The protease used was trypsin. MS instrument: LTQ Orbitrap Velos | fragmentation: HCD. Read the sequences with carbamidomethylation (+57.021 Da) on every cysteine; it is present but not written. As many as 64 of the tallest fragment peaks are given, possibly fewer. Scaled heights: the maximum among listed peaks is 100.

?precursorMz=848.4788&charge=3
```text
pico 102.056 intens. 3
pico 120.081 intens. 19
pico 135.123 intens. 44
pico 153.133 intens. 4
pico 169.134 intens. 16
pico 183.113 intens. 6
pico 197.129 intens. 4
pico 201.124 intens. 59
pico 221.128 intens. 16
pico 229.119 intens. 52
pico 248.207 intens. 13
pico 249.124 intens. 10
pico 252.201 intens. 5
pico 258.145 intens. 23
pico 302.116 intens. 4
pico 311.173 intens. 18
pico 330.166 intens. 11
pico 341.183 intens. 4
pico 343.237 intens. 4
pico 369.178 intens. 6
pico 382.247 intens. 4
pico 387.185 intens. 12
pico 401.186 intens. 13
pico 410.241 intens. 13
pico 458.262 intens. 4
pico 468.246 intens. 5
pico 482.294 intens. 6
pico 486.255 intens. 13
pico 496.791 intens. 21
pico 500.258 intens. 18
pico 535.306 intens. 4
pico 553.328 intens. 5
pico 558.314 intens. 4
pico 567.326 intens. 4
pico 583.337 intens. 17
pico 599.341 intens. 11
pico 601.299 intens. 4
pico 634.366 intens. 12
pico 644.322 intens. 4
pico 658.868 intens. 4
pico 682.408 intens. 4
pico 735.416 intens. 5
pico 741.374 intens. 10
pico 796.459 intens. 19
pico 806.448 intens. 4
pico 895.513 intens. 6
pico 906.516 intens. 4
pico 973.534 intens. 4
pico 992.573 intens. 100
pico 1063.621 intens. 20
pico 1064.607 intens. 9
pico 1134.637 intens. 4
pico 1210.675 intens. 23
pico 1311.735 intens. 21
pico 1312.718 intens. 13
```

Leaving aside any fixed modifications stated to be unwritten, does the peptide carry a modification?
Yes. Reportable: a heavy SILAC label on K7, oxidation on M10 and a heavy SILAC label on K24.

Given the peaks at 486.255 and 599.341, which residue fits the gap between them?
Spacing 113.086 -> leucine or isoleucine (L/I), residue mass 113.084.

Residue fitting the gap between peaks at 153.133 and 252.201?
The residue matching the gap of 99.068 is valine (V), residue mass 99.068.

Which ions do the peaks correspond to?
imm(E) (102.056), imm(F) (120.081), y1-H2O (135.123), y1 (153.133), internal PV-CO (169.134), internal PV (197.129), a2 (201.124), internal TF-CO (221.128), b2 (229.119), internal LK(+6.02) (248.207), internal TF (249.124), y2 (252.201), internal TGV (258.145), internal PGM(+15.99) (302.116), internal PVN (311.173), b3 (330.166), b4-H2O (369.178), b4 (387.185), internal PGM(+15.99)V (401.186), internal PVNV (410.241), a5 (458.262), b5-H2O (468.246), y4 (482.294), b5 (486.255), y9²⁺ (496.791), internal PGM(+15.99)VV (500.258), b11-H2O²⁺ (558.314), b11²⁺ (567.326), y5 (583.337), b6 (599.341), internal PGM(+15.99)VVT (601.299), b13-NH3²⁺ (658.868), y6 (682.408), y7 (796.459), y8 (895.513), y9 (992.573), y10 (1063.621), y11 (1210.675), y12 (1311.735)

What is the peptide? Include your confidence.
VETGVLK(+6.02)PGM(+15.99)VVTFAPVNVTTEVK(+6.02)
Chance of being right: 0.98

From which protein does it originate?
Elongation factor 1-alpha 1 (Eef1a1, P10126), residues 267 to 290.

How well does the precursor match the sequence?
The theoretical value, m/z 848.4779, yields a relative error of +1.0 ppm.

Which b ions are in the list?
b2, b3, b4, b5, b6 and b11.

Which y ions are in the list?
y1, y2, y4, y5, y6, y7, y8, y9, y10, y11 and y12.